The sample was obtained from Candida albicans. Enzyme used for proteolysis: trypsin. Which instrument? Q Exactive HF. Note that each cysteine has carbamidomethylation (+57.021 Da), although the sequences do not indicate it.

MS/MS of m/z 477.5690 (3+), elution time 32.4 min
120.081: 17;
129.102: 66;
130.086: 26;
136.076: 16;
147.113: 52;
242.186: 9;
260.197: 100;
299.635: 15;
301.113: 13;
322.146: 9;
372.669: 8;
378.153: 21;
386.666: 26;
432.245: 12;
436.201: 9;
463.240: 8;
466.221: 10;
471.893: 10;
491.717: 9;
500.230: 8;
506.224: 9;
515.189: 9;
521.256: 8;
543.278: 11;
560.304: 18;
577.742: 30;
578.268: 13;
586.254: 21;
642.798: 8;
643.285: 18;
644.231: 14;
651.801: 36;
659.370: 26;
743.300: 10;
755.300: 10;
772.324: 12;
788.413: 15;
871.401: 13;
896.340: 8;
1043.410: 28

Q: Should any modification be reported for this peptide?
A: None.

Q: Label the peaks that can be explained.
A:
mz,ion
147.113,y(1) +K
260.197,y(2) +I
432.245,y(4) +GD
560.304,y(5) +Q
659.370,y(6) +V
788.413,y(7) +E
463.240,y(8)²⁺ +H
578.268,y(10)²⁺ +DD
651.801,y(11)²⁺ +F
506.224,b(4)
643.285,b(5) +H
322.146,b(5)²⁺
772.324,b(6) +E
386.666,b(6)²⁺
871.401,b(7) +V
436.201,b(7)²⁺
500.230,b(8)²⁺ +Q
586.254,b(10)²⁺ +GD
642.798,b(11)²⁺ +I
129.102,y(1)-H2O
130.086,y(1)-NH3
242.186,y(2)-H2O
543.278,y(5)-NH3
755.300,b(6)-NH3
378.153,b(6)-NH3²⁺
491.717,b(8)-NH3²⁺
577.742,b(10)-NH3²⁺
471.893,parent-NH3³⁺
301.113,internal QGD
515.189,internal FDDH
120.081,F immonium

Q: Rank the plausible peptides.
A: KFDDHEVQGDIK 99%

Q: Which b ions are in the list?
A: b4, b5, b6, b7, b8, b10 and b11.

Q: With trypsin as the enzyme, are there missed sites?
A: 1 left uncut: after K1.

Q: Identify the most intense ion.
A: Ion: y(2). m/z: 260.197. Corresponds to the last 2 residues (IK), charge 1+.